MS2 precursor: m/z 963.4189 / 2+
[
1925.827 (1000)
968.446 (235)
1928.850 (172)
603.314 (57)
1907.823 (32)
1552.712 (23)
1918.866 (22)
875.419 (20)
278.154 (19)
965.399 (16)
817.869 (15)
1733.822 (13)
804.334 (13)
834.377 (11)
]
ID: EEDAGPTNHWADPVEMK (confidence 90%)
Modified residues: none; Formula: C82H120N22O30S; Monoisotopic mass: 1924.8261 Da; Precursor error: -1.5 ppm; Cleavages seen: 4 of 16; Source protein: Phosphoenolpyruvate carboxykinase [GTP] (pckG, B2URF0); Taxon: Akkermansia muciniphila; Neutral mass: 1924.823 Da
Fragment assignments: y2 (278.154), y5 (603.314), y15^2+ (834.377), y14 (1552.712), p (1925.827)

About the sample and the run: Sample organism: Akkermansia muciniphila ATCC BAA-835. Sample details: strain: ATCC BAA-835; treatment: monoculture; medium: BHI base medium; material: cell pellet; time: 24 h. enzyme=trypsin. Mass spectrometer: timsTOF Pro.